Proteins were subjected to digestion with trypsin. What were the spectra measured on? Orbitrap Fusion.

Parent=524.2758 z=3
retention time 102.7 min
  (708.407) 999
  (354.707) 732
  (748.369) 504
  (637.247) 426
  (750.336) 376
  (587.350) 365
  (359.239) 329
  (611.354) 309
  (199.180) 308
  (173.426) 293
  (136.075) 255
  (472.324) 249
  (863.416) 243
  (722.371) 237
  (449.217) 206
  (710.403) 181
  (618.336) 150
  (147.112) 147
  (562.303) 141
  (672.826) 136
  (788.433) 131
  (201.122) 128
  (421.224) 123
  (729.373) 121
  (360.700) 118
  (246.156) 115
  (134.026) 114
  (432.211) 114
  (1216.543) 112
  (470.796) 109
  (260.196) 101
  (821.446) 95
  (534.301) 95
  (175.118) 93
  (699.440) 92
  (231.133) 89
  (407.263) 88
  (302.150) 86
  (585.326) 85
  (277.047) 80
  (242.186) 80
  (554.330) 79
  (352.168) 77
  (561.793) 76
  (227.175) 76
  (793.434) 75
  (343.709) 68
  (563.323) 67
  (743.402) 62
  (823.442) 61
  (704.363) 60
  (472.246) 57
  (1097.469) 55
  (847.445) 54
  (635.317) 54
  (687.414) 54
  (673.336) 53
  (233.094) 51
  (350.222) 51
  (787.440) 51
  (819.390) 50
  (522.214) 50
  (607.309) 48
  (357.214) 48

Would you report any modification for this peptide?
No.

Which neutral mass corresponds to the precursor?
The expression (m/z − 1.00728) × 3 evaluates to 1569.806 Da.

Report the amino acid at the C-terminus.
Residue: lysine (K).

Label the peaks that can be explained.
708.407: y6, 354.707: y6 2+, 611.354: y5, 199.180: a2, 136.075: imm Y, 863.416: b7, 449.217: PGFF internal, 147.112: y1, 562.303: PGFFI internal, 672.826: y11 2+, 729.373: y12 2+, 432.211: b7 2+, 1216.543: y10, 260.196: y2, 407.263: y3, 302.150: PGF internal, 585.326: b5, 242.186: y2-H2O, 554.330: y4, 352.168: GFF internal, 227.175: b2, 823.442: y7, 357.214: LKD internal

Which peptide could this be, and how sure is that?
ILKDDYDPGFFIK
Confidence in the match: confident